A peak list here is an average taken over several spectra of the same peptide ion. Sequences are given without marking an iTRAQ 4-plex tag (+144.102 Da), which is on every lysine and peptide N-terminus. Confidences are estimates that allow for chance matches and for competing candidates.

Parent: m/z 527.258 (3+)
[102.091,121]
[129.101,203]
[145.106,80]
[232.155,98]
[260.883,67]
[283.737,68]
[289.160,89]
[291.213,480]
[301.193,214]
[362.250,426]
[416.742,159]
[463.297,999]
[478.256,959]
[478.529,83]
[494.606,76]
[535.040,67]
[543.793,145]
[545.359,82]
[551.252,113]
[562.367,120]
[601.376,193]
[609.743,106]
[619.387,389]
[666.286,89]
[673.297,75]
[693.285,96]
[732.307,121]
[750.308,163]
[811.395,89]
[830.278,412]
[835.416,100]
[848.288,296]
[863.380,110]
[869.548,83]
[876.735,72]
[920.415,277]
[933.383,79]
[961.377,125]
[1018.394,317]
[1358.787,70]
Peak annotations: 145.106 = intact tag | 232.155 = y3++ | 291.213 = y1+ | 301.193 = y5-H2O++ | 362.250 = y2+ | 463.297 = y3+ | 562.367 = y4+ | 601.376 = y5-H2O+ | 619.387 = y5+ | 750.308 = b6-H3PO4+ | 830.278 = b6-H2O+ | 848.288 = b6+ | 920.415 = b8-H3PO4+ | 933.383 = a7+ | 961.377 = b7+ | 1018.394 = b8+
Best hit: YNS(ph)DSGIGVTAK [highly likely]; YNSDS(ph)GIGVTAK [less likely]
Modifications: phosphorylation on S3
Chemical formula: C59[13C]6H107N16[15N]2O25P
Monoisotopic mass: 1578.7534 Da
Backbone bonds with an ion: 6 of 11

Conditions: Sample: Plasmodium falciparum. Fragmentation = HCD.